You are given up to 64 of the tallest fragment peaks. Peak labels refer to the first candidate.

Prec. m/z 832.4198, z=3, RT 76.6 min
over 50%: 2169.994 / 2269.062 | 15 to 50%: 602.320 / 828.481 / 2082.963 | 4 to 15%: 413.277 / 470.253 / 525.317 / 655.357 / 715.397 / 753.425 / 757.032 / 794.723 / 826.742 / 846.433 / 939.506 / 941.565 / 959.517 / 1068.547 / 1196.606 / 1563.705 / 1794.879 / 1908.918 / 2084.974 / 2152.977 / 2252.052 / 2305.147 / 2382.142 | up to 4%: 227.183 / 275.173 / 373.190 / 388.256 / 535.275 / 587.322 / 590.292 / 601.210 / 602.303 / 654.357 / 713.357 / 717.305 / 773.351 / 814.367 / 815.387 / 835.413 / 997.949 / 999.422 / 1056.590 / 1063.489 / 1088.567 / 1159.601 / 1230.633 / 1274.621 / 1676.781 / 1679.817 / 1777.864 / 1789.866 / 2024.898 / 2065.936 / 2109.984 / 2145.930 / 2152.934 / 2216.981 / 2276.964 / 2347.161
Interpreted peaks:
ion	m/z
y2	275.17
y3	388.26
b4	413.28
y7++	470.25
y4	525.32
b5	587.32
y9-NH3++	590.29
y5	654.36
y6	753.43
y18+++	757.03
y19+++	794.72
p-NH3+++	826.74
y7	939.51
y8	1068.55
y9	1196.61
y14-NH3	1777.86
y14	1794.88
y15	1908.92
y16-NH3	2065.94
y16	2082.96
y17-NH3	2152.98
y17	2169.99
y18-NH3	2252.05
y18	2269.06
y19	2382.14
Peptide call: ILVSC[+71.0371]NNQQDLQEWVEHLQK
Confidence in the match: 0.99
Molecular formula: C108H171N31O35S
Theoretical neutral mass: 2494.2275 Da
Matched intensity: 66%
Backbone bonds with an ion: 14 of 19
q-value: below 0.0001
Taxon: Homo sapiens
Observed mass: 2494.238 Da
Residues whose order the peaks leave open: N7-L11, Q19-K20

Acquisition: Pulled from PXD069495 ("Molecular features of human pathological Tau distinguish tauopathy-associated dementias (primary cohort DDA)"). This sample is of Homo sapiens origin. Recorded for this sample: material: cerebral cortex; clinical group: chronic traumatic encephalopathy; extract: sarkosyl-insoluble fraction. Proteins were digested with trypsin. Which instrument? timsTOF Pro.